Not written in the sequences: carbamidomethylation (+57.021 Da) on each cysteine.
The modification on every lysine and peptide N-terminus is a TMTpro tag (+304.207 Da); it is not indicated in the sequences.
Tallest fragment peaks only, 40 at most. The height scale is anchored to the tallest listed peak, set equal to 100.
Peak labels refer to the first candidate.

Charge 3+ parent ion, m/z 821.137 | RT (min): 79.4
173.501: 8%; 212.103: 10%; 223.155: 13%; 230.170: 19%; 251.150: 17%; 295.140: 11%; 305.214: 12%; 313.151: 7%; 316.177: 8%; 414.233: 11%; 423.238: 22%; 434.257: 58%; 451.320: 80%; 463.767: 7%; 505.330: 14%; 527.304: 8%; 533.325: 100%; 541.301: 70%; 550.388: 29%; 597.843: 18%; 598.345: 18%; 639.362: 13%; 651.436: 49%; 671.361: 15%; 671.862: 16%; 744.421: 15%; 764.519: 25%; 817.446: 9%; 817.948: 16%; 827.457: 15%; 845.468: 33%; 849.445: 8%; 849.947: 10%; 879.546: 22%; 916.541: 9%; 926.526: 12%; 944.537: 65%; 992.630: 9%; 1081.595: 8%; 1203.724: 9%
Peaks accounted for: y1 = 451.320 | y2 = 550.388 | y3 = 651.436 | y4 = 764.519 | y5 = 879.546 | y6 = 992.630 | b1 = 434.257 | b2 = 533.325 | b4 = 744.421 | b5 = 845.468 | b6 = 944.537 | b7 = 1081.595 | b7^2 = 541.301 | b8^2 = 597.843 | b9^2 = 671.361 | b12^2 = 849.445 | y8-64 = 1203.724 | b5-18 = 827.457 | b6-18 = 926.526 | a2 = 505.330 | a6 = 916.541 | internal PN = 212.103 | internal HL-28 = 223.155 | internal HL = 251.150 | internal PNT-18 = 295.140 | internal PNT = 313.151 | cleaved tag = 305.214 | b8^2 iso1 = 598.345 | b9^2 iso1 = 671.862 | b12^2 iso1 = 849.947
Possible peptides:
1) EVPNTVHLM(ox)QLDITVK (99%)
Modified residues: oxidation on M9 | Calculated mass: 2460.3907 Da | Protein match: NADH dehydrogenase [ubiquinone] 1 alpha subcomplex subunit 6 (Ndufa6, D4A3V2) | Order not shown by the fragments: P3-N4

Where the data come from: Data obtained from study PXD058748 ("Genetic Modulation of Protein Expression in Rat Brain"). Organism of origin: Rattus norvegicus. Experimental condition: material: whole brain. Protein digestion was performed with trypsin. The spectra come from Orbitrap Fusion, and fragmentation was by HCD.